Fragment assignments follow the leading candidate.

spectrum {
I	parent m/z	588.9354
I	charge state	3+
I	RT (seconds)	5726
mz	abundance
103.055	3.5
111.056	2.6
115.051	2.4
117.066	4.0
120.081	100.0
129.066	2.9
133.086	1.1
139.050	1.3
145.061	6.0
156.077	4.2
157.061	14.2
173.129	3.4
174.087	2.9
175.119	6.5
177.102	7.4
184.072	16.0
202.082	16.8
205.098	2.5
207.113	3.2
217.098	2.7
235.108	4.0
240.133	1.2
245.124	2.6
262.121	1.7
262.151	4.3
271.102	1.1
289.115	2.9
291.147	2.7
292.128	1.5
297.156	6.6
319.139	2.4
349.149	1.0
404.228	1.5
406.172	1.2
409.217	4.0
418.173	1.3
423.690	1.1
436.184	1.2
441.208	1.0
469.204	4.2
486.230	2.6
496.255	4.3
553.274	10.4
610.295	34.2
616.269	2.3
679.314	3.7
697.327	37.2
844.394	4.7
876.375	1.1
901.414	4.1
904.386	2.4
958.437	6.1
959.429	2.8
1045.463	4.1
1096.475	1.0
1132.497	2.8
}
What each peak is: b1 at 115.051, SG-CO internal at 117.066, F immonium at 120.081, SG internal at 145.061, a2 at 174.087, y1 at 175.119, GF-CO internal at 177.102, b2-H2O at 184.072, b2 at 202.082, GF internal at 205.098, FS-CO internal at 207.113, FS-H2O internal at 217.098, FS internal at 235.108, y2-NH3 at 245.124, y2 at 262.151, SSGG internal at 289.115, GFS internal at 292.128, b3-H2O at 297.156, GGGF internal at 319.139, GGFS internal at 349.149, y3 at 409.217, b6 at 486.230, y4 at 496.255, y5 at 553.274, y6 at 610.295, y7-H2O at 679.314, y7 at 697.327, y8 at 844.394, y9 at 901.414, y10 at 958.437, y11 at 1045.463, y12 at 1132.497
Best candidate: [+57.0215]-GSLGGGFSSGGFSGGSFSR - 0.80
Neutral mass: 1763.784 Da

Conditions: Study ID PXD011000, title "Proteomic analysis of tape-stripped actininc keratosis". Taxon: Homo sapiens. Recorded for this sample: material: skin stratum corneum (tape strip); clinical group: normal skin. Peptides were produced with trypsin as the protease. Data were collected with HCD fragmentation on Q Exactive.